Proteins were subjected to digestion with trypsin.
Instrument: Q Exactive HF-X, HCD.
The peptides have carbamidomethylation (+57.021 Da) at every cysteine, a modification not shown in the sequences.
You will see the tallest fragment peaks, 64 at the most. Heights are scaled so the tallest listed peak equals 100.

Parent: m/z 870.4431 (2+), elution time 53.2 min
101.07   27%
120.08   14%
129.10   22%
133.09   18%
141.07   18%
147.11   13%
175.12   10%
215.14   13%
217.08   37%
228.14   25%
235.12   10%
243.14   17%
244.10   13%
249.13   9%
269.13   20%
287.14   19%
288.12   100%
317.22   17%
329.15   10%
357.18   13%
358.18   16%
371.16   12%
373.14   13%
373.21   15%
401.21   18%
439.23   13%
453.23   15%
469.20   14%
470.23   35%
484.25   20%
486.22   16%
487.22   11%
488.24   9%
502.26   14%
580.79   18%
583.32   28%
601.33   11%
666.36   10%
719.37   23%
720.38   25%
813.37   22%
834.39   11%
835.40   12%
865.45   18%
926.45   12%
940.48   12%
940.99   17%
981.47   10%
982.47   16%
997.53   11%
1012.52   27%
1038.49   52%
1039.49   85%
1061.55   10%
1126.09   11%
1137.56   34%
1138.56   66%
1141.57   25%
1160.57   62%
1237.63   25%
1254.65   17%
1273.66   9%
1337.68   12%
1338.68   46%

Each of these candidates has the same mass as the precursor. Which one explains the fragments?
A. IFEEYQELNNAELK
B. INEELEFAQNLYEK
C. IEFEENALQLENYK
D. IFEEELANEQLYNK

Option B, INEELEFAQNLYEK.

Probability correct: 0.99
Assignments: 101.07 -> Imm-Q; 120.08 -> Imm-F; 129.10 -> y1-H2O; 147.11 -> y1; 228.14 -> b2; 357.18 -> b3; 439.23 -> y3; 469.20 -> b4-NH3; 486.22 -> b4; 666.36 -> y5; 865.45 -> y7; 1012.52 -> y8; 1141.57 -> y9; 1237.63 -> y10-NH3; 1254.65 -> y10
Likely co-fragmented peptide: TDAITVVGFDGTEDGLK/2 at m/z 869.44, with 217.08 -> b2; 288.12 -> b3; 317.22 -> y3; 401.21 -> b4; 502.26 -> b5; 601.33 -> b6; 719.37 -> y7; 834.39 -> y8; 981.47 -> y9; 1038.49 -> y10; 1137.56 -> y11; 1337.68 -> y13